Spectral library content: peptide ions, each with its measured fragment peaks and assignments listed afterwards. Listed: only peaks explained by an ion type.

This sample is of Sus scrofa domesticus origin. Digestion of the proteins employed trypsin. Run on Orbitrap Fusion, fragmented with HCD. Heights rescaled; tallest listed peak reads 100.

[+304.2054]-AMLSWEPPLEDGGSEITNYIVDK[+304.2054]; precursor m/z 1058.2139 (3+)
216.098 9 int. TN
308.197 8 int. PPL
376.245 36 b1
379.160 8 int. TNY
451.314 58 y1
507.286 34 b2
566.342 32 y2
592.376 8 a3
620.370 33 b3
665.410 37 y3
689.394 15 b4-H2O
707.404 27 b4
778.494 24 y4
865.483 9 a5
875.473 14 b5-H2O
893.479 20 b5
941.560 12 y5
994.532 13 a6
1022.525 100 b6
1055.600 9 y6
1156.648 14 y7
Probability correct: 99%

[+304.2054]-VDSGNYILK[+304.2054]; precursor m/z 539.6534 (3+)
136.076 95 Imm-Y
404.276 38 b1
451.314 70 y1
519.304 38 b2
564.398 73 y2
606.336 10 b3
645.346 3 b4-H2O
663.357 16 b4
677.482 10 y3
749.405 11 a5
777.401 100 b5
912.469 20 a6
940.464 31 b6
Probability correct: 99%